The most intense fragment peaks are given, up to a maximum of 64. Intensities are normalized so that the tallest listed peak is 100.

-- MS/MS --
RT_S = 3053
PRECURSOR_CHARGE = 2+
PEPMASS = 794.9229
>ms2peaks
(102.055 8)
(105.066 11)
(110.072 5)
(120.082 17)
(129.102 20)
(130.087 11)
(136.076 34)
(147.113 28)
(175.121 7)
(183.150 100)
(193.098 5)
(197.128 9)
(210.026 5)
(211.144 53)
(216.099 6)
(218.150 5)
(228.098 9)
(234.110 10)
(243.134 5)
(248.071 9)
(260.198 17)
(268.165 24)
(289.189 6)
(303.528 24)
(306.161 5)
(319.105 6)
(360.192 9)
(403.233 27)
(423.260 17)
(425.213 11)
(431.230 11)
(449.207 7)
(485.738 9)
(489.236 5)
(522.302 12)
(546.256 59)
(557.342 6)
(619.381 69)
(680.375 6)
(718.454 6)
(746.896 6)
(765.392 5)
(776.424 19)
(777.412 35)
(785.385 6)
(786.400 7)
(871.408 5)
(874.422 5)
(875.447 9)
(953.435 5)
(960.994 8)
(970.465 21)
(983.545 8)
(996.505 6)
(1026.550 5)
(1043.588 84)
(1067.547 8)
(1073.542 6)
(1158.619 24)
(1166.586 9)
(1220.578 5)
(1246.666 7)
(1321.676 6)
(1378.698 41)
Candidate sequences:
- PIGYDPNNVPVYLK (0.99)
Molecular formula: C75H113N17O21 | Calculated monoisotopic mass: 1587.8297 Da | Mass error: +1.0 ppm | Share of listed intensity explained: 71% | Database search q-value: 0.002 | Specificity: one end was not made by the enzyme
Assignments: 183.150 [a2], 1043.588 [y9], 619.381 [y5], 546.256 [b5], 211.144 [b2], 1378.698 [y12], 136.076 [Y immonium], 147.113 [y1], 403.233 [a4], 268.165 [b3], 1158.619 [y10], 970.465 [b9], 129.102 [y1-H2O], 260.198 [y2], 423.260 [y3], 522.302 [y9(2+)], 130.087 [y1-NH3], 431.230 [b4], 425.213 [int. PNNV], 197.128 [int. VP], 360.192 [int. PVY], 1166.586 [b11], 449.207 [int. IGYD], 786.400 [parent-NH3(2+)], 1321.676 [y11], 718.454 [y6], 1026.550 [y9-NH3], 953.435 [b9-NH3], 871.408 [b8]

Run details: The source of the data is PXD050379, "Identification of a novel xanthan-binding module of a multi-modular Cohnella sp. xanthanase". Material from Cohnella sp. was analysed. Conditions of this sample: strain: 56 VKM B-36720; genome: JAZDQE000000000; material: culture supernatant (secretome); extract: in-gel tryptic digest. The peptides come from proteins digested with trypsin. Acquired on Q Exactive HF with HCD.